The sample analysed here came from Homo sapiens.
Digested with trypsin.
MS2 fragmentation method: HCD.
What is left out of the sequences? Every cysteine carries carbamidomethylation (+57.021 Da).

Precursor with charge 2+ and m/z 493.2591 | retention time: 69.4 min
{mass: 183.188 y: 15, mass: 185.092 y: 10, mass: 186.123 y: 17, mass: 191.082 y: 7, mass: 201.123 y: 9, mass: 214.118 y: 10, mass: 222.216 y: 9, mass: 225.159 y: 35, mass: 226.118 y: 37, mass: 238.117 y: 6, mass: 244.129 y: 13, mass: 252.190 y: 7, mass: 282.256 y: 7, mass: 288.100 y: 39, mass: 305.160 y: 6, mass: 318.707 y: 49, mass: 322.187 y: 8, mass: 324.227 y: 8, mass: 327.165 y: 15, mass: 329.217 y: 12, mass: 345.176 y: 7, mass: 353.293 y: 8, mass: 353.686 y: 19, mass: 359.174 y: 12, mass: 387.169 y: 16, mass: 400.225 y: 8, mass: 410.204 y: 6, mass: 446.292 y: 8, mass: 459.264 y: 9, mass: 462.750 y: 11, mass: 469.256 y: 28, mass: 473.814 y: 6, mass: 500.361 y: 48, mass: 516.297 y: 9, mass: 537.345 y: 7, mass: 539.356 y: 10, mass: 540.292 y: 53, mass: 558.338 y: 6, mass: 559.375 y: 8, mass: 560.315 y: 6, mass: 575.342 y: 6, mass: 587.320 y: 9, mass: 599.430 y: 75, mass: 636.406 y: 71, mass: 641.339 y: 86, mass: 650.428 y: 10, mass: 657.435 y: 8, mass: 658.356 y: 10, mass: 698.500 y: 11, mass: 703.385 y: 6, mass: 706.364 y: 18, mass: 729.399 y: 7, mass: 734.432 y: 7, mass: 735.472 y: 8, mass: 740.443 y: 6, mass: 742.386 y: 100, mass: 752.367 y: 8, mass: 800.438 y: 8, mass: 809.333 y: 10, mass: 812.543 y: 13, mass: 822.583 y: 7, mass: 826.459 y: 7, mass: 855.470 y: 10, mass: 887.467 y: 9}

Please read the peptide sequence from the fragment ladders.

The precursor sits at m/z 493.2591 with charge 2+, so the neutral mass is 984.504 Da.

Reading the y ions from the C-terminus, with water plus a proton (19.018) as the start:
y2 322.187: +303.169 = possibly F + R (order not shown)
y3 469.256: +147.069 = F
y4 540.292: +71.036 = A
y5 641.339: +101.047 = T
y6 742.386: +101.047 = T
y7 855.470: +113.084 = L/I
Taking the last y ion from MH+ leaves 130.04 = S with the terminal +43.01

b ladder (N-terminus first), start = proton (1.007):
b2 244.129: +243.122 = possibly D + K, or R + S (order not shown)
b3 345.176: +101.047 = T

What the steps support is [+43.0058]-SLTTAF<303.169>; they leave the rest open. Read L as L or I.

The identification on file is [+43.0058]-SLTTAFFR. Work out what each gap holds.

FR weighs 303.170, for the gap of 303.169.
Total: 984.503 Da calculated, 984.504 Da from the precursor.

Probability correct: 0.99
Fragment matches: 742.386 y6 | 641.339 y5 | 540.292 y4 | 226.118 b2-18 | 469.256 y3 | 327.165 b3-18 | 244.129 b2 | 855.470 y7 | 322.187 y2 | 345.176 b3 | 305.160 y2-17